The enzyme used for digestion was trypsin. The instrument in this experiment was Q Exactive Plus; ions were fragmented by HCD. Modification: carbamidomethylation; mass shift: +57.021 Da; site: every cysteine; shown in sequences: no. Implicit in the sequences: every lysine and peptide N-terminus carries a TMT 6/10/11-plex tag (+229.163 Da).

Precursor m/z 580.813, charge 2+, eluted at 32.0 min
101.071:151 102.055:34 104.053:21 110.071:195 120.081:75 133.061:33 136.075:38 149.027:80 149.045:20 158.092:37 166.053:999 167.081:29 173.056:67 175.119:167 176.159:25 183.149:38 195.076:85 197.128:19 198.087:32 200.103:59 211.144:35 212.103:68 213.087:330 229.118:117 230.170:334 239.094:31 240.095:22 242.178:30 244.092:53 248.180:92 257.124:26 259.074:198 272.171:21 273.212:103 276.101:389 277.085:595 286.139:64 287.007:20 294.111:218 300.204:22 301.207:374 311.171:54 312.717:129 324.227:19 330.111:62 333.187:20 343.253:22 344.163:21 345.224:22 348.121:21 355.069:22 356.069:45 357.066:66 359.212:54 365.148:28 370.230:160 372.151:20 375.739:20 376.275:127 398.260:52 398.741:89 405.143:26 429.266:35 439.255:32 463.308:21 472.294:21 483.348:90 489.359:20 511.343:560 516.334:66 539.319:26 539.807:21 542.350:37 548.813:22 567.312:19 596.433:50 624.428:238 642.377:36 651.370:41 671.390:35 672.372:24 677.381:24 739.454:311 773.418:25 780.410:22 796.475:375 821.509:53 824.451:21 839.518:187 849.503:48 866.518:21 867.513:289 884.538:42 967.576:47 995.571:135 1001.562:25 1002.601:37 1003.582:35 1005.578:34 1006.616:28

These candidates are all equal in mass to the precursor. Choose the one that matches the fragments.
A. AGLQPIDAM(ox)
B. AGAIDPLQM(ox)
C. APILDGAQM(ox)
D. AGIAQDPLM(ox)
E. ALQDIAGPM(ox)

C

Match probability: 99%
Fragment ions: y1+ at 166.053, y2-NH3+ at 277.085, b3+ at 511.343, y2-H2O+ at 276.101, b6+ at 796.475, b1+ at 301.207, intact tag at 230.170, b5+ at 739.454, b7+ at 867.513, b4+ at 624.428, y2+ at 294.111, a7+ at 839.518, Q immonium at 101.071, b8+ at 995.571, internal LD at 229.118, a1+ at 273.212, a3+ at 483.348, internal DG at 173.056, internal LDG at 286.139, internal AQ at 200.103, internal DGA at 244.092, b2+ at 398.260, a4+ at 596.433, b7-H2O+ at 849.503, a8+ at 967.576, internal PI-CO at 183.149, internal PI at 211.144, y1-CH4SO+ at 102.055, internal PILD at 439.255, y3+ at 365.148, y4-NH3+ at 405.143, internal GAQ at 257.124, precursor-CH4SO++ at 548.813, y3-NH3+ at 348.121, M immonium at 104.053, internal DGAQ at 372.151, internal PILDGA at 567.312, internal PIL at 324.227